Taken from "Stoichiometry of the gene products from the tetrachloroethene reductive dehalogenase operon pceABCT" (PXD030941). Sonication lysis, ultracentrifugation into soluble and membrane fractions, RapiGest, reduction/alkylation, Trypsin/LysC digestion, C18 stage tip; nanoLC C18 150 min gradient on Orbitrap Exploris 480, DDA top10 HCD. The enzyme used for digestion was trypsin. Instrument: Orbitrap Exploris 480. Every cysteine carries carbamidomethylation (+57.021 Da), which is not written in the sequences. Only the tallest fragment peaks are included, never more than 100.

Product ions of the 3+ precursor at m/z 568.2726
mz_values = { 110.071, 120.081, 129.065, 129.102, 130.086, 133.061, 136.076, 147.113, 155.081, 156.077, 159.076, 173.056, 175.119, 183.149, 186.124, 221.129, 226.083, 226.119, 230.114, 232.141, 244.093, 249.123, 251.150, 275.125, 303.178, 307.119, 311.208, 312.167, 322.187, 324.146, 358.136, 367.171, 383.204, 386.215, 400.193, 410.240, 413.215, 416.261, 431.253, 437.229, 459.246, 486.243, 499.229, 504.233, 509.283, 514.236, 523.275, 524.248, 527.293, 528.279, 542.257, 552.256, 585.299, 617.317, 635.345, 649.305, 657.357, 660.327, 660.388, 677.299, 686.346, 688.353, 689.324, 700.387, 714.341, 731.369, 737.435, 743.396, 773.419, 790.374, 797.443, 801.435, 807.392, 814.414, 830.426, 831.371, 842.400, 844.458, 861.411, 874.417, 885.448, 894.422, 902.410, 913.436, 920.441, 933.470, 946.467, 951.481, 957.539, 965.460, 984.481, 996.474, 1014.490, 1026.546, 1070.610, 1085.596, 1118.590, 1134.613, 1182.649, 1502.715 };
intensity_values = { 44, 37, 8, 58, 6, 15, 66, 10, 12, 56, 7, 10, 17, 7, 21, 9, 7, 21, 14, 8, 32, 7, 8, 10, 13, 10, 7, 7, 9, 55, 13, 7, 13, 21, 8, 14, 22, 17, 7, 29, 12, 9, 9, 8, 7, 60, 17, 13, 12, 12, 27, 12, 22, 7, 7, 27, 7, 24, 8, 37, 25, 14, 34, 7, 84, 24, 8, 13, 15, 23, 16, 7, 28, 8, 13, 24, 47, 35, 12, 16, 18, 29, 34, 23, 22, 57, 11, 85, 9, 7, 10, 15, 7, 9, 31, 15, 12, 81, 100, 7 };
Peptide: IREEGEQATFETGVH - 99%
Chemical formula: C72H111N21O27
Calculated mass: 1701.7958 Da
Bond coverage: 10 of 14
Precursor neutral mass: 1701.796 Da
Stretches of unproven order: I1-E4, G13-V14
Fragment annotation:
110.071: Imm-H
120.081: Imm-F
156.077: y1
312.167: y3
413.215: y4
499.229: b9-NH3²⁺
524.248: y5-H2O
528.279: b4
542.257: y5
585.299: b5
686.346: a6
689.324: y6
714.341: b6
790.374: y7
842.400: b7
861.411: y8
885.448: a8
913.436: b8
996.474: b9-H2O
1014.490: b9